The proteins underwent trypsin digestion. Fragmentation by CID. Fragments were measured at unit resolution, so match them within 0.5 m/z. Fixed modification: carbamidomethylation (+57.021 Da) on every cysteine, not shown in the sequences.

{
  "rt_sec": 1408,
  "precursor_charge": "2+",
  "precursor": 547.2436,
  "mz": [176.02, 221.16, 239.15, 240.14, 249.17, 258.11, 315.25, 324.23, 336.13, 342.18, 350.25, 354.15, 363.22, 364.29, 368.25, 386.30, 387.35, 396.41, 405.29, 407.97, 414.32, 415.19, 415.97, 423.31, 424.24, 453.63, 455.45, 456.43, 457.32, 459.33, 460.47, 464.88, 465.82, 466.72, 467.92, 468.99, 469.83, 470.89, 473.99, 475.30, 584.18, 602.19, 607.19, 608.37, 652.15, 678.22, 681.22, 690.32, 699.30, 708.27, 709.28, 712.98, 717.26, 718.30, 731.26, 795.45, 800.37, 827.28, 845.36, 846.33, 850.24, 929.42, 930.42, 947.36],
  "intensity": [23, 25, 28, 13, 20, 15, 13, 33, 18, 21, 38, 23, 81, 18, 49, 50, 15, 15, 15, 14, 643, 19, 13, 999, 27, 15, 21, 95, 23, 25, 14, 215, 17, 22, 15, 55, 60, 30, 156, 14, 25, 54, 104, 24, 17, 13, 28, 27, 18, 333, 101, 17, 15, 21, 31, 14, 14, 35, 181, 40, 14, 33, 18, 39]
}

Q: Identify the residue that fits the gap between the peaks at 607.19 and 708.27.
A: The spacing comes out at 101.08. That corresponds to threonine (T), residue mass 101.05.

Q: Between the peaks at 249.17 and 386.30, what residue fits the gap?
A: The gap equals 137.13 and corresponds to histidine (H), which has a residue mass of 137.06.

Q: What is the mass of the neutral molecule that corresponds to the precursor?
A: By the relation M = (m/z − 1.00728) × 2, M is 1092.473 Da.

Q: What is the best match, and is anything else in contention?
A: FTHTDESEK
P(correct): 99%

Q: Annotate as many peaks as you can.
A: 363.22: y3 | 607.19: y5 | 708.27: y6 | 845.36: y7 | 423.31: y7 2+ | 249.17: b2 | 386.30: b3 | 602.19: b5 | 731.26: b6 | 947.36: b8 | 690.32: y6-H2O | 827.28: y7-H2O | 414.32: y7-H2O 2+ | 464.88: y8-H2O 2+ | 368.25: b3-H2O | 584.18: b5-H2O | 221.16: a2 | 473.99: y8 2+ or b8 2+ | 364.29: y3 M+1 | 387.35: b3 M+1 | 608.37: y5 M+1 | 709.28: y6 M+1 | 846.33: y7 M+1

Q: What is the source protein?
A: ABC-type transporter involved in lipoprotein release (lolE, Q6MIL7, Bdellovibrio bacteriovorus), residues 209 to 217.